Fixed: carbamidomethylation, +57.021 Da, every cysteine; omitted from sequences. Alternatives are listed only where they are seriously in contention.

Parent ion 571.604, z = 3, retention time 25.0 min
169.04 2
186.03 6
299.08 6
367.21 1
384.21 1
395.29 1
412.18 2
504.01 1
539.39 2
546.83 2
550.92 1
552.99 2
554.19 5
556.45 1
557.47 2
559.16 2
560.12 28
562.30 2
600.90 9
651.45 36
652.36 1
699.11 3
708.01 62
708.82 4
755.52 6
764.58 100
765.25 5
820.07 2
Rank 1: GQLLTSSNYDDDEKK, probability 0.90
Chemical formula: C71H113N19O30; Calculated mass: 1711.7901 Da; Share of listed intensity explained: 77%; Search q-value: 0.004; Precursor neutral mass: 1711.790 Da; Termini: one end was not made by the enzyme; Order taken from the database: G1-Q2, S7-K15
Annotated peaks: 186.03 [b2] | 299.08 [b3] | 557.47 [y9²⁺] | 600.90 [y10²⁺] | 651.45 [y11²⁺] | 708.01 [y12²⁺] | 755.52 [y13-H2O²⁺] | 764.58 [y13²⁺]

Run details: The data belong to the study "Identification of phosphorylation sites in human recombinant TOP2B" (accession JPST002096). The sample comes from Homo sapiens. Recorded for this sample: strain: HEK293 (protein source); material: recombinant deubiquitinated TOP2B protein, gel band; treatment: ERK2 kinase; method: nano C18 LC-MS/MS, LTQ-Orbitrap Velos Pro, CID top-10. The peptides come from proteins digested with trypsin. MS2 fragmentation method: CID. Expect fragment mass errors of up to 0.5 m/z.